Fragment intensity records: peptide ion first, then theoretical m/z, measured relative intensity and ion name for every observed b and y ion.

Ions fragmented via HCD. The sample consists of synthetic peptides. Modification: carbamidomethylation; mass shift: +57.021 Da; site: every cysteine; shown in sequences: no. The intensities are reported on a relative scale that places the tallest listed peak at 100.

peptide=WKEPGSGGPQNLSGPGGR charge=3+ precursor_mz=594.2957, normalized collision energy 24
	175.119 ... 1 <y1>
	193.611 ... 4 <y4++>
	222.122 ... 2 <y5++>
	232.140 ... 1 <y2>
	265.638 ... 2 <y6++>
	289.162 ... 1 <y3>
	315.182 ... 9 <b2>
	322.180 ... 1 <y7++>
	379.201 ... 1 <y8++>
	386.215 ... 13 <y4>
	400.190 ... 2 <b8++>
	443.230 ... 38 <y9++>
	443.236 ... 38 <y5>
	444.224 ... 14 <b3>
	448.717 ... 3 <b9++>
	491.757 ... 14 <y10++>
	512.746 ... 14 <b10++>
	520.268 ... 4 <y11++>
	530.268 ... 100 <y6>
	541.277 ... 1 <b4>
	548.778 ... 3 <y12++>
	569.767 ... 21 <b11++>
	592.294 ... 1 <y13++>
	598.298 ... 1 <b5>
	620.805 ... 1 <y14++>
	626.309 ... 31 <b12++>
	643.352 ... 18 <y7>
	669.331 ... 28 <y15++>
	669.826 ... 31 <b13++>
	685.330 ... 2 <b6>
	698.336 ... 4 <b14++>
	733.853 ... 7 <y16++>
	742.352 ... 3 <b7>
	757.395 ... 21 <y8>
	775.373 ... 1 <b16++>
	797.900 ... 4 <y17++>
	799.373 ... 8 <b8>
	803.884 ... 1 <b17++>
	885.454 ... 2 <y9>
	896.426 ... 1 <b9>
	982.506 ... 1 <y10>
	1024.485 ... 5 <b10>
	1039.528 ... 1 <y11>
	1096.549 ... 1 <y12>
	1138.528 ... 3 <b11>
	1251.612 ... 1 <b12>

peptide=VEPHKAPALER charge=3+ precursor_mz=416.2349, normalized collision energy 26
	175.119 ... 5 <y1>
	209.126 ... 1 <y3++>
	229.118 ... 51 <b2>
	293.171 ... 24 <y5++>
	296.166 ... 1 <b5++>
	304.162 ... 3 <y2>
	326.171 ... 1 <b3>
	328.690 ... 2 <y6++>
	331.685 ... 2 <b6++>
	380.211 ... 1 <b7++>
	392.737 ... 4 <y7++>
	415.730 ... 1 <b8++>
	417.246 ... 7 <y3>
	461.267 ... 38 <y8++>
	463.230 ... 1 <b4>
	472.272 ... 1 <b9++>
	488.283 ... 5 <y4>
	509.793 ... 100 <y9++>
	574.315 ... 3 <y10++>
	585.336 ... 17 <y5>
	591.325 ... 1 <b5>
	656.373 ... 13 <y6>
	662.362 ... 2 <b6>
	784.468 ... 17 <y7>
	921.526 ... 1 <y8>

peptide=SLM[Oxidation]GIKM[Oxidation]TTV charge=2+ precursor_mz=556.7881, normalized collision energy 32
	118.086 ... 39 <y1>
	201.123 ... 100 <b2>
	219.134 ... 64 <y2>
	320.182 ... 4 <y3>
	323.683 ... 1 <b6++>
	348.159 ... 33 <b3>
	397.201 ... 8 <b7++>
	405.180 ... 38 <b4>
	447.725 ... 12 <b8++>
	456.730 ... 13 <y8++>
	467.217 ... 15 <y4>
	498.249 ... 4 <b9++>
	513.272 ... 4 <y9++>
	518.264 ... 29 <b5>
	595.312 ... 59 <y5>
	646.359 ... 6 <b6>
	708.396 ... 9 <y6>
	765.417 ... 59 <y7>
	793.395 ... 14 <b7>
	894.442 ... 24 <b8>
	912.453 ... 48 <y8>
	995.490 ... 9 <b9>

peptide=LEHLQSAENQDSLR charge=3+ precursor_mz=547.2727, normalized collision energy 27
	175.119 ... 18 <y1>
	243.134 ... 3 <b2>
	245.635 ... 1 <y4++>
	288.203 ... 10 <y2>
	309.664 ... 7 <y5++>
	311.171 ... 6 <b5++>
	354.687 ... 9 <b6++>
	366.685 ... 15 <y6++>
	375.235 ... 45 <y3>
	380.193 ... 16 <b3>
	390.206 ... 10 <b7++>
	431.207 ... 3 <y7++>
	454.727 ... 10 <b8++>
	466.725 ... 2 <y8++>
	490.262 ... 100 <y4>
	493.277 ... 14 <b4>
	510.241 ... 2 <y9++>
	511.749 ... 12 <b9++>
	575.778 ... 9 <b10++>
	618.321 ... 45 <y5>
	621.336 ... 32 <b5>
	633.291 ... 2 <b11++>
	676.807 ... 1 <b12++>
	699.342 ... 1 <y12++>
	708.367 ... 27 <b6>
	732.363 ... 62 <y6>
	763.863 ... 1 <y13++>
	779.405 ... 29 <b7>
	861.406 ... 27 <y7>
	908.447 ... 35 <b8>
	932.443 ... 2 <y8>
	1019.475 ... 3 <y9>
	1022.490 ... 9 <b9>

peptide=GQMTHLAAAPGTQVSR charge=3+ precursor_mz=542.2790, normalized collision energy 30
	175.119 ... 5 <y1>
	186.087 ... 8 <b2>
	262.151 ... 5 <y2>
	361.219 ... 10 <y3>
	370.181 ... 1 <b7++>
	372.704 ... 100 <y7++>
	405.700 ... 5 <b8++>
	408.222 ... 6 <y8++>
	441.219 ... 3 <b9++>
	489.278 ... 12 <y4>
	555.234 ... 3 <b5>
	590.326 ... 15 <y5>
	604.331 ... 1 <y12++>
	647.347 ... 41 <y6>
	654.855 ... 1 <y13++>
	668.318 ... 9 <b6>
	682.343 ... 2 <b14++>
	720.375 ... 1 <y14++>
	739.356 ... 14 <b7>
	744.400 ... 79 <y7>
	810.393 ... 38 <b8>
	815.437 ... 5 <y8>
	881.430 ... 45 <b9>
	886.474 ... 5 <y9>
	957.511 ... 3 <y10>

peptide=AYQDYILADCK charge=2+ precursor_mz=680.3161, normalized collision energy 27
	147.113 ... 5 <y1>
	235.108 ... 42 <b2>
	307.143 ... 60 <y2>
	360.191 ... 1 <y6++>
	363.166 ... 16 <b3>
	422.170 ... 38 <y3>
	441.723 ... 1 <y7++>
	478.193 ... 24 <b4>
	493.208 ... 71 <y4>
	563.266 ... 19 <y9++>
	606.292 ... 100 <y5>
	641.257 ... 14 <b5>
	644.798 ... 8 <y10++>
	719.376 ... 60 <y6>
	754.341 ... 10 <b6>
	867.425 ... 4 <b7>
	882.439 ... 46 <y7>
	938.462 ... 1 <b8>
	997.466 ... 90 <y8>
	1053.489 ... 1 <b9>
	1125.525 ... 50 <y9>
	1288.588 ... 1 <y10>

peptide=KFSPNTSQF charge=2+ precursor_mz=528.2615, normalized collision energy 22
	166.086 ... 100 <y1>
	276.171 ... 15 <b2>
	294.145 ... 33 <y2>
	363.203 ... 27 <b3>
	445.722 ... 30 <b8++>
	574.298 ... 11 <b5>
	675.346 ... 23 <b6>
	693.320 ... 31 <y6>
	762.378 ... 52 <b7>
	780.352 ... 12 <y7>
	890.437 ... 86 <b8>

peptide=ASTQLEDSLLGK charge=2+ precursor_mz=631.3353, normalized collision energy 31
	147.113 ... 29 <y1>
	159.076 ... 23 <b2>
	204.134 ... 54 <y2>
	317.218 ... 31 <y3>
	388.183 ... 11 <b4>
	430.302 ... 4 <y4>
	501.267 ... 11 <b5>
	501.777 ... 4 <y9++>
	517.334 ... 15 <y5>
	552.301 ... 11 <y10++>
	630.309 ... 10 <b6>
	632.361 ... 39 <y6>
	761.404 ... 86 <y7>
	874.488 ... 100 <y8>
	945.452 ... 6 <b9>
	1002.547 ... 24 <y9>
	1103.594 ... 10 <y10>

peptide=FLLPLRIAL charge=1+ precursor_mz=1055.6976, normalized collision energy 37
	203.139 ... 4 <y2>
	261.160 ... 100 <b2>
	374.244 ... 18 <b3>
	471.297 ... 11 <b4>
	472.324 ... 11 <y4>
	584.381 ... 5 <b5>
	682.461 ... 42 <y6>
	740.482 ... 61 <b6>
	795.545 ... 10 <y7>
	853.566 ... 6 <b7>
	908.629 ... 7 <y8>
	924.603 ... 6 <b8>

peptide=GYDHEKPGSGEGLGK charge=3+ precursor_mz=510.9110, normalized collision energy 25
	147.113 ... 22 <y1>
	204.134 ... 23 <y2>
	221.092 ... 23 <b2>
	336.119 ... 14 <b3>
	374.240 ... 9 <y4>
	401.209 ... 85 <y9++>
	414.188 ... 12 <b7++>
	442.698 ... 5 <b8++>
	465.256 ... 9 <y10++>
	473.178 ... 14 <b4>
	486.215 ... 11 <b9++>
	514.725 ... 8 <b10++>
	529.777 ... 30 <y11++>
	560.304 ... 8 <y6>
	579.247 ... 10 <b11++>
	598.307 ... 70 <y12++>
	602.221 ... 20 <b5>
	607.757 ... 18 <b12++>
	647.336 ... 16 <y7>
	655.820 ... 100 <y13++>
	664.299 ... 36 <b13++>
	692.810 ... 51 <b14++>
	704.357 ... 18 <y8>
	730.315 ... 24 <b6>
	801.410 ... 22 <y9>

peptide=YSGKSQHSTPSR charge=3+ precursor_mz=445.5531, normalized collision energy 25
	251.103 ... 6 <b2>
	342.675 ... 5 <y6++>
	359.204 ... 8 <y3>
	394.688 ... 9 <b7++>
	438.204 ... 5 <b8++>
	450.220 ... 6 <y8++>
	460.251 ... 9 <y4>
	514.268 ... 6 <y9++>
	542.778 ... 56 <y10++>
	547.283 ... 22 <y5>
	586.294 ... 100 <y11++>